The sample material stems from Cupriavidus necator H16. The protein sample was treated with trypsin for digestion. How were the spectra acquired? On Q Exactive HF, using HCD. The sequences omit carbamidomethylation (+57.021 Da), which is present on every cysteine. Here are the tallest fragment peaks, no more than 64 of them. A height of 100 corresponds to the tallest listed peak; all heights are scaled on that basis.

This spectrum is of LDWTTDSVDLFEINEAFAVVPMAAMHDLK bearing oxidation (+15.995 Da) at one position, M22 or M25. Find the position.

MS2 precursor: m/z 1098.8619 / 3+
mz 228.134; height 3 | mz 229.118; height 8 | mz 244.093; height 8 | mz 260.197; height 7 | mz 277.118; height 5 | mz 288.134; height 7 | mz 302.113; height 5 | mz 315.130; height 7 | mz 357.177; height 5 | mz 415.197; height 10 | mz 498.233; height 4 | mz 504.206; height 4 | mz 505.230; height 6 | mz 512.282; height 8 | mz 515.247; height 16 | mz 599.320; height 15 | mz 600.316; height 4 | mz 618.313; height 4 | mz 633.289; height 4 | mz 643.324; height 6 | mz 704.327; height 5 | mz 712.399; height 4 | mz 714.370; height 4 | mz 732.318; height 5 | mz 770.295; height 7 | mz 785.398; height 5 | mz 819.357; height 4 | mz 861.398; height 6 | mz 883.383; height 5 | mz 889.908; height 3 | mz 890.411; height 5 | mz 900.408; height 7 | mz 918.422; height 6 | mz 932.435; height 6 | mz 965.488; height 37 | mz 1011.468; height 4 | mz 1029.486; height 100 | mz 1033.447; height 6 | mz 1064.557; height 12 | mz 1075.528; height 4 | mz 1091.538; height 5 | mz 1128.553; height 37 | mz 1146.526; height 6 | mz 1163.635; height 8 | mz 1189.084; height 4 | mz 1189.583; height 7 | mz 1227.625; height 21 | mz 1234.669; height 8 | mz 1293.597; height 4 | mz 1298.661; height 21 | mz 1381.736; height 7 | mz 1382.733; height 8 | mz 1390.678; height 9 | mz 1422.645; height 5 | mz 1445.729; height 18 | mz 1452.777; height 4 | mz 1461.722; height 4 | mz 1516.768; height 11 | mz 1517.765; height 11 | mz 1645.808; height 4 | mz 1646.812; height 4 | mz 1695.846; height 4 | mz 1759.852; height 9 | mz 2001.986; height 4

Localization to M22 is in line with y5 at 643.324 and y7 at 785.398; localization to M25 is not. Position of the modification: M22. Written out: LDWTTDSVDLFEINEAFAVVPM[Oxidation]AAMHDLK.

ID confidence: firm
Annotated peaks: y9 (1029.486) | y10 (1128.553) | y9-CH4SO (965.488) | y11 (1227.625) | y12 (1298.661) | y13 (1445.729) | y9++ (515.247) | y10-CH4SO (1064.557) | y14 iso1 (1517.765) | y14 (1516.768) | b3 (415.197) | y16 (1759.852) | y12-CH4SO (1234.669) | internal NE (244.093) | y4 (512.282) | y13-CH4SO iso1 (1382.733) | b2 (229.118) | y13-CH4SO (1381.736) | internal NEA (315.130) | y2 (260.197) | y21++ iso1 (1189.583) | internal WT (288.134) | b8-H2O (900.408) | y5 (643.324) | y8 (932.435) | b9 (1033.447) | b8 (918.422) | b10 (1146.526) | internal DLFE (505.230) | b12 (1422.645) | internal FE (277.118) | internal EIN (357.177) | internal DW (302.113) | b6 (732.318) | a6 (704.327) | y7 (785.398) | y16-CH4SO (1695.846) | y15 iso1 (1646.812) | b4-H2O (498.233) | y14-CH4SO (1452.777) | b7 (819.357) | y21++ (1189.084) | internal DWTT (504.206) | y15 (1645.808) | y9-H2O (1011.468) | b11 (1293.597) | y18 (2001.986) | internal IN (228.134)